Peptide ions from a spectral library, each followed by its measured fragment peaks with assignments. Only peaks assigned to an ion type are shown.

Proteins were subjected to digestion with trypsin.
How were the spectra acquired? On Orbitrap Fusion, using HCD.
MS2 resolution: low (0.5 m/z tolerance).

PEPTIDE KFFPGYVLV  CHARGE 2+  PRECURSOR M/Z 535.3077
[
1) 839.37|10000 b7
2) 740.33|7080 b6
3) 231.16|5767 y2
4) 840.33|3831 b7 iso1
5) 136.03|2505 immonium Y
6) 741.33|2407 b6 iso1
7) 952.46|2129 b8
8) 577.27|1931 b5
9) 811.39|1519 a7
10) 423.21|1437 b3
11) 953.44|1003 b8 iso1
12) 405.18|989 b3-18
13) 213.20|951 y2-18
14) 647.39|789 y6
15) 821.42|724 b7-18
16) 712.31|644 a6
17) 722.33|618 b6-18
18) 276.16|335 b2
]
Reliability: confident

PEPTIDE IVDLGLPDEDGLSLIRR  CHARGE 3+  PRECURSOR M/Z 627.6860
[
1) 835.05|10000 y15^2+
2) 635.86|5278 y11^2+
3) 720.97|5161 y13^2+
4) 185.12|4624 a2
5) 777.60|3899 y14^2+
6) 328.10|2095 b3
7) 884.55|1969 y16^2+
8) 407.89|1921 y7^2+
9) 213.13|1841 b2
10) 529.94|1277 y9^2+
11) 814.47|1225 y7
12) 175.08|1011 y1
13) 692.46|834 y12^2+
14) 412.18|498 b8^2+
15) 583.32|491 a6
16) 498.30|465 b5
17) 1270.58|283 y11
18) 1324.66|185 b13
]
Reliability: confident